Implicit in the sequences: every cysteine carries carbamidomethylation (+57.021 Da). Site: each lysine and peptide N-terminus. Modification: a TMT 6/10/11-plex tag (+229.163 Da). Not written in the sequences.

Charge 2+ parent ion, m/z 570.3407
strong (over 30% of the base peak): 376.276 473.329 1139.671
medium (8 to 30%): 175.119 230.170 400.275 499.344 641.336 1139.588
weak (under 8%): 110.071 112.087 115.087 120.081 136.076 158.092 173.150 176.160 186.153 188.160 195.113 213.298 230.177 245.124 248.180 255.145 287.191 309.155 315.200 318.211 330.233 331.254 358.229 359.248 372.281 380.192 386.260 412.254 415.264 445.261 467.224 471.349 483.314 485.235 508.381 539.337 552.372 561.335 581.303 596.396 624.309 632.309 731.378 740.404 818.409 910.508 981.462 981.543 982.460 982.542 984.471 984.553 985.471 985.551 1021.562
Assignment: GLVPPNASR (confidence 98%)
Theoretical neutral mass: 1138.6661 Da | Explained intensity: 33% | Backbone bonds with an ion: 5 of 8 | From protein: Galectin-7 (LGALS7, P47929) | Organism: Homo sapiens | Observed mass: 1138.667 Da
Annotation: 1139.671 (prec), 230.170 (whole tag), 499.344 (b(3)), 175.119 (y(1)), 641.336 (y(6)), 400.275 (b(2)), 624.309 (y(6)-NH3), 158.092 (y(1)-NH3), 372.281 (a(2)), 471.349 (a(3)), 287.191 (b(1)), 596.396 (b(4)), 112.087 (immonium R-NH3), 740.404 (y(7)), 561.335 (prec-H2O^2), 245.124 (y(2)-NH3)

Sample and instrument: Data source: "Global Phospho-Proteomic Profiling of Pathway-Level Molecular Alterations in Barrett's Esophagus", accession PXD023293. The sample is from Homo sapiens. Recorded for this sample: material: esophageal biopsy; multiplexed: Barrett's esophagus, paired adjacent normal and non-Barrett's control biopsies. Proteolysis was carried out with trypsin. The instrument in this experiment was Q Exactive HF-X. Processing: isotope clusters collapsed and converted to charge 1; other peaks left as measured.